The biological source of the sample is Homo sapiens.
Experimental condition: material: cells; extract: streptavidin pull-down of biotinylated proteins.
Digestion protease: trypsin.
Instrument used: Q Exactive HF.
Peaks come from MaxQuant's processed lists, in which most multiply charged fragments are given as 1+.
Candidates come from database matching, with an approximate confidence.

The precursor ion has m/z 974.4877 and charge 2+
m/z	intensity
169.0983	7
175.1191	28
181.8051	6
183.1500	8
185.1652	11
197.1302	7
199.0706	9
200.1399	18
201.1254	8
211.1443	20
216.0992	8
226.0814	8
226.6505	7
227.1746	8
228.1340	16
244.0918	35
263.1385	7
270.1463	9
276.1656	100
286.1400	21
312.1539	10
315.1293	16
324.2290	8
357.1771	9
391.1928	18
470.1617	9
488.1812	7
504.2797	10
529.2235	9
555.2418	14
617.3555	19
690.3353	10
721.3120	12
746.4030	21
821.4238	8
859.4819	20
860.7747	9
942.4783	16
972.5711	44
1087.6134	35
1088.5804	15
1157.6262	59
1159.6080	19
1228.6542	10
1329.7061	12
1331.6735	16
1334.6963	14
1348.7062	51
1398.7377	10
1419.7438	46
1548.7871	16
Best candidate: DGLNEAW[+3.9949]ADLLELIDTR [0.90]
Mods: oxidation to kynurenine on W7; Molecular formula: C84H134N22O31; Precursor mass error: +1.2 ppm; Neutral mass: 1946.961 Da; Residues whose order the peaks leave open: D1-L3, W7-D9
Peak labels: y1 at 175.12; y2 at 276.17; y3 at 391.19; y4 at 504.28; y5 at 617.36; y6 at 746.40; y7 at 859.48; y8 at 972.57; y11 at 1348.71; y12 at 1419.74; y13 at 1548.79; b3 at 286.14; b5 at 529.22; y11-NH3 at 1331.67; internal LN-CO at 200.14; internal NE-CO at 216.10; internal NE-H2O at 226.08; internal LL at 227.17; internal LN at 228.13; internal NE at 244.09; internal NEA at 315.13; internal LNE at 357.18